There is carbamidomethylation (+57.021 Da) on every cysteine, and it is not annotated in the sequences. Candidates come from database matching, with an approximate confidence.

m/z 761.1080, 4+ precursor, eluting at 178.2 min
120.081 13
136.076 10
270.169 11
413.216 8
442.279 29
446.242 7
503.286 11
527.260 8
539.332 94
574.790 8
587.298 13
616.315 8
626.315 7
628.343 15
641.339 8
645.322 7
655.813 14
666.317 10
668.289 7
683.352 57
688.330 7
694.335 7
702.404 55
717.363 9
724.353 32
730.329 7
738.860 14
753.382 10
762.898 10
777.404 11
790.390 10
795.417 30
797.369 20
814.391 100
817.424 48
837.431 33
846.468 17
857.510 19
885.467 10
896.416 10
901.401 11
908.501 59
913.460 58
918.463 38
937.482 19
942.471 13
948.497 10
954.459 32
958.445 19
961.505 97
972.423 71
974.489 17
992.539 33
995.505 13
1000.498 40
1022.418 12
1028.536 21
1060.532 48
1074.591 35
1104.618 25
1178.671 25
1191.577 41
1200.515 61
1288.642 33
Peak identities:
- y4, 442.279
- y5, 539.332
- y5++, 270.169
- y6, 702.404
- y7, 817.424
- y8, 918.463
- Imm-F, 120.081
- Imm-Y, 136.076
Likeliest peptide: SGDAAM[Oxidation]VNMEPSKPM[Oxidation]VVEAFTDYPPLGR (very low); else SGDAAM[Oxidation]VNM[Oxidation]EPSKPMVVEAFTDYPPLGR (very low); else SGDAAMVNM[Oxidation]EPSKPM[Oxidation]VVEAFTDYPPLGR (very low)
The site of the modification is ambiguous.
Neutral mass: 3040.403 Da

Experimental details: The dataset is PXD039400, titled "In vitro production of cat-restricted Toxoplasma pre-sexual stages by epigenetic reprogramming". Organisms in this study: Homo sapiens and Toxoplasma gondii RH. The sample: strain: RH AP2XII-1 mAID / AP2XI-2 mAID; material: infected human foreskin fibroblast cells; genotype: AP2XII-1 and AP2XI-2 conditional double knockdown (auxin-inducible degron); treatment: indole-3-acetic acid (AP2 depletion); time: 48 h; medium: DMEM with 10% fetal bovine serum. The digestion used trypsin. Note that the instrument was Q Exactive HF.